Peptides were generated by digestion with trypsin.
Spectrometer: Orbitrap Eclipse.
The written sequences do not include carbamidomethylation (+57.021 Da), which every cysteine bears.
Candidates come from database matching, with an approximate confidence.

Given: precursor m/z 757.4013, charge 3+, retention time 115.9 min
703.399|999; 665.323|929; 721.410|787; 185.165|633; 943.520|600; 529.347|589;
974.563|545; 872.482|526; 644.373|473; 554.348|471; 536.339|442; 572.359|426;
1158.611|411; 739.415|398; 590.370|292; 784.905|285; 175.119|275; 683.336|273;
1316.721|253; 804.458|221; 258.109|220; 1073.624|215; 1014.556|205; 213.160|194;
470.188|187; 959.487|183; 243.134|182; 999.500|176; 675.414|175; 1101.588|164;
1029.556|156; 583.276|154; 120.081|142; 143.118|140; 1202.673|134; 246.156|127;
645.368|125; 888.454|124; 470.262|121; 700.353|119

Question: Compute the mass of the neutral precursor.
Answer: Result 2269.182 Da; calc: (m/z − 1.00728) × 3.

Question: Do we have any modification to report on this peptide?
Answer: No, nothing to report.

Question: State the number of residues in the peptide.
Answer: The peptide has 23 residues.

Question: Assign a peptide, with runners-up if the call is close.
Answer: ETGEALVGIELGSAADLDGLLAR, 99%

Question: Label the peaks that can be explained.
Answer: y1+ 175.12; y2+ 246.16; int(GEA) 258.11; b5-H2O+ 470.19; y5+ 529.35; b6-H2O+ 583.28; y6+ 644.37; b7+ 700.35; y8+ 872.48; y9+ 943.52; b10+ 999.50; y10+ 1014.56; y11+ 1101.59; y12+ 1158.61